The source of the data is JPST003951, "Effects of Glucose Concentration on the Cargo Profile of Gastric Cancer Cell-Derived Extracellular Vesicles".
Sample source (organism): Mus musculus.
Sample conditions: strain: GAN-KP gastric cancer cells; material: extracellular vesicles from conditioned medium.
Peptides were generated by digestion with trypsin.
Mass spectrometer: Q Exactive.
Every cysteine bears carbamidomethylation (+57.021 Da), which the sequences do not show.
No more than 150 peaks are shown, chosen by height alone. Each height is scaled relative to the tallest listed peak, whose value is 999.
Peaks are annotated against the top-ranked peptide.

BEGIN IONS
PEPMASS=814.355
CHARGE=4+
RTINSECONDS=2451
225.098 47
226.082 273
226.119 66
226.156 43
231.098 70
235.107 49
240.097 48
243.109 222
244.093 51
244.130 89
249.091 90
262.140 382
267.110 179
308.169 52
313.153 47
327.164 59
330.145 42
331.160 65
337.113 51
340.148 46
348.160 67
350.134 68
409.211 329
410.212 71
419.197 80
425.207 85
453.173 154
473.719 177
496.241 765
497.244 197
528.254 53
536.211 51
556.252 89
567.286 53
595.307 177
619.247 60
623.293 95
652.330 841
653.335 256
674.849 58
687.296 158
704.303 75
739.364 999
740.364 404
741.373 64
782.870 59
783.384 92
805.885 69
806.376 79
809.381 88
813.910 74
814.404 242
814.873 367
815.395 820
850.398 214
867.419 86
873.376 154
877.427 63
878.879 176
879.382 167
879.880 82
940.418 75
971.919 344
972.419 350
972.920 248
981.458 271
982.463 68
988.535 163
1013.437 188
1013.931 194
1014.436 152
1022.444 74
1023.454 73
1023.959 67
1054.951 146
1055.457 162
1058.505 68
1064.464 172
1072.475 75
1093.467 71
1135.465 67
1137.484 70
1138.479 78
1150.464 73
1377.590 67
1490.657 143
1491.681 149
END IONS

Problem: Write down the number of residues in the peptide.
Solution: Peptide length = 28 residues.

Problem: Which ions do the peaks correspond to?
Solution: 262.14 = y2 +DK, 409.21 = y3 +F, 496.24 = y4 +S, 595.31 = y5 +V, 652.33 = y6 +G, 739.36 = y7 +S, 867.42 = y8 +Q, 981.46 = y9 +N, 249.09 = b2 +M(ox)T, 348.16 = b3 +V, 419.20 = b4 +A, 556.25 = b5 +H, 687.30 = b6 +M, 873.38 = b7 +W, 1135.47 = b9 +FD, 1377.59 = b11 +NQ, 1490.66 = b12 +I, 878.88 = b14^2 +HE, 971.92 = b16^2 +AD, 1022.44 = b17^2 +T, 1137.48 = b19^2 +TE, 244.13 = y2-18, 850.40 = y8-17, 425.21 = y8-18^2, 1093.47 = y10-17, 330.15 = b3-18, 809.38 = b7-64, 1013.44 = b17-18^2, 1064.46 = b18-17^2, 226.08 = EN-18 internal, 231.10 = TE internal, 235.11 = SF internal, 243.11 = NQ internal, 244.09 = EN internal, 267.11 = HE internal, 331.16 = SGVS internal, 350.13 = SFD internal, 453.17 = HEAD internal, 410.21 = y3 iso1, 497.24 = y4 iso1, 653.34 = y6 iso1, 740.36 = y7 iso1, 741.37 = y7 iso2, 879.38 = b14^2 iso1, 879.88 = b14^2 iso2, 972.42 = b16^2 iso1, 972.92 = b16^2 iso2, 982.46 = y9 iso1, 1013.93 = b17-18^2 iso1, 1014.44 = b17-18^2 iso2

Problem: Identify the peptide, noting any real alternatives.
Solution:
1. M(ox)TVAHMWFDNQIHEADTTENQSGVSFDK (90%)

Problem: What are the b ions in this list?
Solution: b2, b3, b4, b5, b6, b7, b9, b11, b12, b14, b16, b17 and b19.

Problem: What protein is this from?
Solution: Sodium/potassium-transporting ATPase subunit alpha-1 (Atp1a1, Q8VDN2), residues 386 to 413.

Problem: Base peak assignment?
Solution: Peak at m/z 739.364, assigned y7: the last 7 residues (SGVSFDK), charge 1+.